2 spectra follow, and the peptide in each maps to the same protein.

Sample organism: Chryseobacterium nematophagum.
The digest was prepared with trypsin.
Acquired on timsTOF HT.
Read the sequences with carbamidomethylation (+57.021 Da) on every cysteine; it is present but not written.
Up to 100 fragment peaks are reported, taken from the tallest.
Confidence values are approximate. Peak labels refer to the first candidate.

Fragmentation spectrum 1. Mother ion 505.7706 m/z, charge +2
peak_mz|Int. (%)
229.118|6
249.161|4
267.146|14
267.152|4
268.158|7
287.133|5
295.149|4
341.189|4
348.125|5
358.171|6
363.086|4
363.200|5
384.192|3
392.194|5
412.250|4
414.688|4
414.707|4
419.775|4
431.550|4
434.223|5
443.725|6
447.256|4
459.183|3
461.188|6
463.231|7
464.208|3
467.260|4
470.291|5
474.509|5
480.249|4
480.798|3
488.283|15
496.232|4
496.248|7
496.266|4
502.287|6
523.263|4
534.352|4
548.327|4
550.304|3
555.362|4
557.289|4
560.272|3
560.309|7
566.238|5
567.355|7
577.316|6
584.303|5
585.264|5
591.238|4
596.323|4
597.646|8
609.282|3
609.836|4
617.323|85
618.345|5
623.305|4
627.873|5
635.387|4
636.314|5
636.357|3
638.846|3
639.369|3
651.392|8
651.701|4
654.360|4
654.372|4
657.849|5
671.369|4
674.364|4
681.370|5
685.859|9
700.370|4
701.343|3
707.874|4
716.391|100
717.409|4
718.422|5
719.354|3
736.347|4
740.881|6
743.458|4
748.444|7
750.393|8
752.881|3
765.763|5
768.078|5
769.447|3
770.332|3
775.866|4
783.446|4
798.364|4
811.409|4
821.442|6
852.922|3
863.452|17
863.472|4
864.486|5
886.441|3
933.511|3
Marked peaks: y6 (716.391); y5 (617.323); y4 (488.283); a2 (267.146); y2-NH3 (287.133); b4 (523.263); y7 (863.472); b2 (295.149)
Sequence: FFVEAIER (confidence 98%)

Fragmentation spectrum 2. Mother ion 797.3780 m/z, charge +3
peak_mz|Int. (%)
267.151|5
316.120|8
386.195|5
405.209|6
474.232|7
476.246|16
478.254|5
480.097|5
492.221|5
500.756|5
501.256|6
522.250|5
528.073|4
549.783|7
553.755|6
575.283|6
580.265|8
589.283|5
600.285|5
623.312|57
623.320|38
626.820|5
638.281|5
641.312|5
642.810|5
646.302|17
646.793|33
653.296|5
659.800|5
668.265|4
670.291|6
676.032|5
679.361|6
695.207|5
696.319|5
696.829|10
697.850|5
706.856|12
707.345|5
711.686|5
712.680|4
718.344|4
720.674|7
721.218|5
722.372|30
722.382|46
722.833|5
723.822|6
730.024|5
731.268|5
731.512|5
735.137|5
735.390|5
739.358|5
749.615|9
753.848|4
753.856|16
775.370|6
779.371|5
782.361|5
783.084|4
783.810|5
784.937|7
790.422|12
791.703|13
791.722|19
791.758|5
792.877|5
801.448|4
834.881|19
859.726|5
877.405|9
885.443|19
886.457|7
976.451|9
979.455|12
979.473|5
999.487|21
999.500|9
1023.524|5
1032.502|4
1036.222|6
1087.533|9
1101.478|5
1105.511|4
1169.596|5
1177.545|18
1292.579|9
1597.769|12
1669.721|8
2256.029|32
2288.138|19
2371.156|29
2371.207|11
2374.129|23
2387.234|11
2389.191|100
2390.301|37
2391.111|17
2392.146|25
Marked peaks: y5 (623.312); y6 (722.382); b12^2 (646.793); y8 (999.487); b15^2 (834.881); y7 (885.443); b11 (1177.545); y4 (476.246); precursor-NH3^3 (791.703); y19^2 (1087.533); b12 (1292.579); b11-H2O^2 (580.265); y9^2 (549.783); b10^2 (553.755); y3 (405.209); b11^2 (589.283); y11^2 (642.810); y12^2 (707.345); b13^2 (696.319); b6 (653.296); b12-NH3^2 (638.281)
Sequence: TDLEGHPQVEADVNYVFATER (confidence 99%)

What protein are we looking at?
Multifunctional fusion protein (fabZ, A0A3M7LD04).

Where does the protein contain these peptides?
TDLEGHPQVEADVNYVFATER (43-63), FFVEAIER (110-117).

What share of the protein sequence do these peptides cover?
Out of 465 residues, 29; that is 6%.